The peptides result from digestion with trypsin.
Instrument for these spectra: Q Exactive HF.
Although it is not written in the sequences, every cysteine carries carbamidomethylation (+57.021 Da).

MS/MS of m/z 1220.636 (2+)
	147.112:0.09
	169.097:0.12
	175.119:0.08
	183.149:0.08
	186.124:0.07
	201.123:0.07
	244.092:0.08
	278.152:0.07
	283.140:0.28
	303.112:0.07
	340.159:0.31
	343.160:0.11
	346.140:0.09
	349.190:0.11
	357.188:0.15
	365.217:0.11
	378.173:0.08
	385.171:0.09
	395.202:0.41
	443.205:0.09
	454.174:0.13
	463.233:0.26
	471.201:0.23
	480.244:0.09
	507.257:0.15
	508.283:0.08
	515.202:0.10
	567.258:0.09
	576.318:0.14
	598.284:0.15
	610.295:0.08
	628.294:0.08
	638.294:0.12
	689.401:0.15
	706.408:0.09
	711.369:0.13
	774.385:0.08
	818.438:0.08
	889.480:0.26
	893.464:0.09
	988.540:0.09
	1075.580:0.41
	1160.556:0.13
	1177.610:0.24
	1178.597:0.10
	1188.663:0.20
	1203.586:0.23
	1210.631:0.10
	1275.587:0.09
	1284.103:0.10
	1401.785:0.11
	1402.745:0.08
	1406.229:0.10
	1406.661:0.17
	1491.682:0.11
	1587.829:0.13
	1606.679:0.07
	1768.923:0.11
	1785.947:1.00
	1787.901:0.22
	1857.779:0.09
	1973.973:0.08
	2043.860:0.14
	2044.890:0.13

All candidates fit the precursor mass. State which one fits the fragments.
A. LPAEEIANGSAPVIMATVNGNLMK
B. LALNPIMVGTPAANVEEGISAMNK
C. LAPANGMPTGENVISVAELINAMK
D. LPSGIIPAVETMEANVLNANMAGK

LAPANGMPTGENVISVAELINAMK, option C.

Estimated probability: 99%
Labelled peaks: 1785.947: y17, 1075.580: y10, 340.159: int. PANG, 283.140: int. PAN, 889.480: y8, 463.233: y4, 471.201: int. PANGM, 1188.663: y11, 507.257: b6-NH3, 598.284: int. PTGENV, 689.401: y6, 576.318: y5, 1587.829: y15, 638.294: b7-NH3, 343.160: int. ENV, 349.190: y3, 1401.785: y13, 1768.923: y17-NH3, 988.540: y9, 385.171: int. PTGE, 147.112: y1, 893.464: y17++, 818.438: y7, 1973.973: y19, 278.152: y2, 303.112: int. NGM